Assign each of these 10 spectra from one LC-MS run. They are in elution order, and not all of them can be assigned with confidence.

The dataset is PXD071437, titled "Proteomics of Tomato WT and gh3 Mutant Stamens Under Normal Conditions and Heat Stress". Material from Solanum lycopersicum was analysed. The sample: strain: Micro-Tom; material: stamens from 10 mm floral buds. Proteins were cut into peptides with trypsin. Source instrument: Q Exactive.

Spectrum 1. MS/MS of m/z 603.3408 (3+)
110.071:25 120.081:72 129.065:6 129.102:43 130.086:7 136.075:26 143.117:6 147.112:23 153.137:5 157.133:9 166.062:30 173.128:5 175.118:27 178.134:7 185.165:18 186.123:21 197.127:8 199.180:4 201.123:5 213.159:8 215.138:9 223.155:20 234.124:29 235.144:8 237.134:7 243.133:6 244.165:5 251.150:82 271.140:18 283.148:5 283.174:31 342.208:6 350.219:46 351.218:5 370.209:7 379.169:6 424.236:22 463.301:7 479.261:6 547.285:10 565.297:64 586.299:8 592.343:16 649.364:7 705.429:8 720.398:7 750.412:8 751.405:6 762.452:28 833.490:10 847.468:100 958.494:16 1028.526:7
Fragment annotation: 110.07 is H immonium, 120.08 is F immonium, 129.07 is int(GA), 129.10 is y1-18, 130.09 is y1-17, 147.11 is y1, 185.17 is int(VI-28), 186.12 is int(GK), 213.16 is int(VI), 215.14 is int(IE-28), 223.16 is a2, 237.13 is int(HV), 243.13 is int(IE), 251.15 is b2, 283.15 is y5^2, 283.17 is int(PGK), 350.22 is b3, 370.21 is int(LGAQ), 424.24 is y8^2, 463.30 is b4, 479.26 is y9-18^2, 547.29 is y5-18, 565.30 is y5, 592.34 is b5, 705.43 is b6, 750.41 is y7, 762.45 is b7, 833.49 is b8, 847.47 is y8, 958.49 is y9-17
Likeliest peptide: LHVIELGAQPGKPSFSK
Confidence in the match: 99%
Monoisotopic mass: 1806.9992 Da | Explained intensity: 75% | Backbone bonds with an ion: 11 of 16 | Order taken from the database: L1-H2, G11-K12, P13-S16

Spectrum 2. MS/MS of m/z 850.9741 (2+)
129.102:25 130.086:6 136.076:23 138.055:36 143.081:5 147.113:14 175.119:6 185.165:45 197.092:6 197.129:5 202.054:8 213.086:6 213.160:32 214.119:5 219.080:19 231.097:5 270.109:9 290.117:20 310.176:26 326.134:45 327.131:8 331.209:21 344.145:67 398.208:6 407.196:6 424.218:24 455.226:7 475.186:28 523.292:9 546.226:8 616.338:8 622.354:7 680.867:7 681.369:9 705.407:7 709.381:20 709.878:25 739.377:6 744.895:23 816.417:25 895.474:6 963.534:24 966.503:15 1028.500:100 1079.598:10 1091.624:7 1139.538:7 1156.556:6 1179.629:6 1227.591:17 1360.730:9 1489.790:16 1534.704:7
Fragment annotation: 129.10 is y1-18, 130.09 is y1-17, 136.08 is Y immonium, 147.11 is y1, 185.17 is a2, 213.16 is b2, 270.11 is int(PGD), 310.18 is y2, 327.13 is int(GPGD), 407.20 is y3-17, 424.22 is y3, 523.29 is y4, 622.35 is y5, 680.87 is y12^2, 681.37 is y12^2 iso1, 709.38 is y13^2, 709.88 is y13^2 iso1, 744.90 is y14^2, 963.53 is y8, 966.50 is b10, 1079.60 is b11, 1091.62 is y9, 1360.73 is y12
Likeliest peptide: VIAGPGDKPMIVVNYK
Confidence in the match: 99%
Monoisotopic mass: 1699.9331 Da | Explained intensity: 43% | Backbone bonds with an ion: 11 of 15 | Order taken from the database: V1-I2, P5-D7, P9-M10

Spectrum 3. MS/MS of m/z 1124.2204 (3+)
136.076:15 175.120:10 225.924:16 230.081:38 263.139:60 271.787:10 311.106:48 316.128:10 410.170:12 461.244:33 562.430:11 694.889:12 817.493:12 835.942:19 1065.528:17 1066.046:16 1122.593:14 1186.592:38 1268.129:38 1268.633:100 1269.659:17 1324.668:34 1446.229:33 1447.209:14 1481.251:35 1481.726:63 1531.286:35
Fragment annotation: 136.08 is Y immonium, 175.12 is y1, 311.11 is b2, 410.17 is b3, 817.49 is y7, 835.94 is y15^2, 1065.53 is y19^2, 1186.59 is y21^2, 1268.13 is y22^2, 1268.63 is y22^2 iso1, 1324.67 is y23^2, 1481.25 is y26^2
Likeliest peptide: YM(ox)VANQLYELC(cam)EAVGPEPTRTDLVPAYVR
Confidence in the match: 90%
Monoisotopic mass: 3369.6373 Da | Explained intensity: 50% | Backbone bonds with an ion: 9 of 28 | Order taken from the database: Y1-M2, A4-Q6, E9-L10, C11-V14, G15-D22, L23-V28

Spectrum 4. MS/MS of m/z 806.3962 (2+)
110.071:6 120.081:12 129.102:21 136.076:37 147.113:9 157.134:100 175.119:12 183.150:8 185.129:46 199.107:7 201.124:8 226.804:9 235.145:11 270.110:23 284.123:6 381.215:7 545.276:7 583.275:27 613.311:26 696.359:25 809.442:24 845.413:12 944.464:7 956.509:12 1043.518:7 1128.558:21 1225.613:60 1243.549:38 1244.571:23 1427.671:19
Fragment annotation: 120.08 is F immonium, 129.10 is y1-18, 147.11 is y1, 157.13 is a2, 185.13 is b2, 201.12 is int(IS), 270.11 is int(DPG), 381.22 is y3, 583.28 is y5, 613.31 is y11^2, 696.36 is y6, 809.44 is y7, 956.51 is y8, 1128.56 is y10, 1225.61 is y11, 1427.67 is y13
Likeliest peptide: AISDPGDFLLSDFSK
Confidence in the match: 99%
Monoisotopic mass: 1610.7828 Da | Explained intensity: 70% | Backbone bonds with an ion: 9 of 14 | Order taken from the database: A1-I2, S3-D4, G6-D7, S11-D12, F13-S14

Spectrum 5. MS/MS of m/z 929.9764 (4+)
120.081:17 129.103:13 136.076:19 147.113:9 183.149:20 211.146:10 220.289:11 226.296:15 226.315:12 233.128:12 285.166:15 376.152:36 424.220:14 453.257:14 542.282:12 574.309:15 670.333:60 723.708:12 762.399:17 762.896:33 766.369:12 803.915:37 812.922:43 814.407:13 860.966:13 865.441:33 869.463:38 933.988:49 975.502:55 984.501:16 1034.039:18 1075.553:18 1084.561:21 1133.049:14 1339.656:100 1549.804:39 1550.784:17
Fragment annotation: 120.08 is F immonium, 136.08 is Y immonium, 183.15 is int(PI-28), 211.15 is int(PI), 285.17 is b2, 376.15 is int(PYD), 424.22 is y4, 453.26 is b4, 542.28 is b16^3, 670.33 is y12^2, 762.40 is b15^2, 766.37 is y7, 803.92 is b16-18^2, 812.92 is b16^2, 865.44 is y8, 869.46 is b17^2, 933.99 is b18^2, 975.50 is b19-18^2, 984.50 is b19^2, 1034.04 is b20^2, 1075.55 is b21-18^2, 1084.56 is b21^2, 1339.66 is y12, 1549.80 is y14
Likeliest peptide: RQPAGPKPGFMVEGATLETVTPIPYDVVNDLKGGY
Confidence in the match: 90%
Monoisotopic mass: 3715.8920 Da | Explained intensity: 79% | Backbone bonds with an ion: 13 of 34 | Order taken from the database: R1-Q2, P3-A4, G5-A15, P22-I23, P24-V27, N29-L31, K32-Y35

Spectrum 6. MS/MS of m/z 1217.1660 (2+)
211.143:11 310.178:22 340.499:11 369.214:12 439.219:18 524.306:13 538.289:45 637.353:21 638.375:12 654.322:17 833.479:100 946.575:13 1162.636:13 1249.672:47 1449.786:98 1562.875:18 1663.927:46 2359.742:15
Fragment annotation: 211.14 is int(PL), 310.18 is y2, 369.21 is b4, 439.22 is y3, 524.31 is int(PVVVE), 538.29 is y4, 637.35 is y5, 833.48 is y7, 946.58 is y8, 1162.64 is y10, 1249.67 is y11, 1449.79 is y13, 1562.88 is y14, 1663.93 is y15
Likeliest peptide: ASPLSNTVTISLSSELPVVVEYK
Confidence in the match: 90%
Monoisotopic mass: 2432.3050 Da | Explained intensity: 90% | Backbone bonds with an ion: 12 of 22 | Order taken from the database: A1-L4, S5-V8, S11-L12, S14-E15, P17-V18, Y22-K23

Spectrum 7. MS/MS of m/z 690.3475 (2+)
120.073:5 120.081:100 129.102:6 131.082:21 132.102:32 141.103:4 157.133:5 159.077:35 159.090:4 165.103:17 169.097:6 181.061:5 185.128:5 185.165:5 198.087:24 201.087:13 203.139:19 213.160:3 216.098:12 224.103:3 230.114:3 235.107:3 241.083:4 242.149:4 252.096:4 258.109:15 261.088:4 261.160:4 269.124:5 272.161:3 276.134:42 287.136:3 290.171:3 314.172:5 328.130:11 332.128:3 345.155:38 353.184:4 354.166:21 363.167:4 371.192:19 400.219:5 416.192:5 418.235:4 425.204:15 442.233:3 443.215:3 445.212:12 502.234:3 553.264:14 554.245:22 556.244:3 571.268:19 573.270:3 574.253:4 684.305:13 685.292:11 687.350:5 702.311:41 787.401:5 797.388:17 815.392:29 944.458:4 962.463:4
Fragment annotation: 120.08 is F immonium, 131.08 is int(SA-28), 132.10 is y1, 159.08 is int(SA), 185.13 is y2-18, 198.09 is int(QS-18), 201.09 is int(AE), 203.14 is y2, 216.10 is int(QS), 230.11 is a2, 241.08 is b2-17, 258.11 is b2, 261.09 is int(EM), 261.16 is int(IF), 269.12 is int(QSA-18), 272.16 is y3-18, 276.13 is int(FQ), 287.14 is int(QSA), 290.17 is y3, 314.17 is int(ELA), 332.13 is int(AEM), 345.16 is int(FQS-18), 353.18 is b3-18, 354.17 is b3-17, 363.17 is int(FQS), 371.19 is b3, 400.22 is y4-18, 418.24 is y4, 425.20 is b4-17, 442.23 is b4, 443.22 is int(ELAE), 445.21 is int(LAEM), 553.26 is b5-18, 554.25 is b5-17, 571.27 is b5, 684.31 is b6-18, 685.29 is b6-17, 702.31 is b6, 787.40 is a7, 797.39 is b7-18, 815.39 is b7, 944.46 is b8-18, 962.46 is b8
Likeliest peptide: QELAEMIFQSAL
Confidence in the match: 99%
Monoisotopic mass: 1378.6803 Da | Explained intensity: 86% | Backbone bonds with an ion: 10 of 11 | Order taken from the database: Q1-E2

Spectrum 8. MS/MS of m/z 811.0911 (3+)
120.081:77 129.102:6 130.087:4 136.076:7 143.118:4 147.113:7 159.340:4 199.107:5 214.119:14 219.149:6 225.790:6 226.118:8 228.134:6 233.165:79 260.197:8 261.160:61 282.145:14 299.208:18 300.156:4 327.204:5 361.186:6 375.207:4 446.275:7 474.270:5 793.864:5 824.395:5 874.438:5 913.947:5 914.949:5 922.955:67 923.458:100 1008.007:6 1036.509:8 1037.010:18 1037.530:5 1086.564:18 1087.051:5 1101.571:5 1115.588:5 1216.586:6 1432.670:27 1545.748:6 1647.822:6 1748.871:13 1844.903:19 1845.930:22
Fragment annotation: 120.08 is F immonium, 129.10 is y1-18, 130.09 is y1-17, 147.11 is y1, 199.11 is int(PT), 214.12 is int(VGG), 228.13 is int(GGI), 233.17 is a2, 260.20 is y2, 261.16 is b2, 282.15 is int(PTT-18), 300.16 is int(PTT), 327.20 is int(VGGI), 361.19 is int(FVGG), 446.28 is a5, 474.27 is b5, 913.95 is y15-18^2, 922.96 is y15^2, 923.46 is y15^2 iso1, 1008.01 is y17^2, 1036.51 is y18^2, 1037.01 is y18^2 iso1, 1101.57 is y8, 1216.59 is y9, 1432.67 is y11, 1545.75 is y12, 1844.90 is y15
Likeliest peptide: IFVGGIPTTISEDEFRDFFLK
Confidence in the match: 99%
Monoisotopic mass: 2430.2471 Da | Explained intensity: 79% | Backbone bonds with an ion: 11 of 20 | Order taken from the database: I1-F2, P7-T9, S11-E12, E14-F19

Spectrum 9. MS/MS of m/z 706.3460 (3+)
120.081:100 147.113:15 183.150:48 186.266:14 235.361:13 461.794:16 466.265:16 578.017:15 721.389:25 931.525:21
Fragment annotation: 120.08 is F immonium, 147.11 is y1, 466.27 is y8^2, 721.39 is y6, 931.53 is y8
Likeliest peptide: MSNYDTDVFLPIFDAIQK
Confidence in the match: 60%

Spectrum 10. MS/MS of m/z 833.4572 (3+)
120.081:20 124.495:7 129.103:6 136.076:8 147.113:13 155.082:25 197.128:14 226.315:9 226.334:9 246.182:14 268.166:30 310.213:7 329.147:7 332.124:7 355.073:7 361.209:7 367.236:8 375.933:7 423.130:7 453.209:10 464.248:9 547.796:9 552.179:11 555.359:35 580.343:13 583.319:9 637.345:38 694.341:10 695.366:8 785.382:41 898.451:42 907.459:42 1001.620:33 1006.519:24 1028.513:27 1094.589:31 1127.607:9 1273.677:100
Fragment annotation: 120.08 is F immonium, 129.10 is y1-18, 147.11 is y1, 155.08 is int(PG), 246.18 is y2, 268.17 is int(IPG), 329.15 is int(NVD), 361.21 is y3, 367.24 is int(PGLV), 453.21 is b5-17, 580.34 is int(PGLVNV), 583.32 is b6, 637.35 is y12^2, 694.34 is y6, 785.38 is b8, 898.45 is b9, 907.46 is y8, 1006.52 is y9, 1094.59 is b11-18, 1273.68 is y12
Likeliest peptide: QGVQGISDIITIPGLVNVDFADVK
Confidence in the match: 90%
Monoisotopic mass: 2497.3428 Da | Explained intensity: 69% | Backbone bonds with an ion: 10 of 23 | Order taken from the database: Q1-I6, S7-D8, I10-I12, P13-L15, N17-V18, D19-A21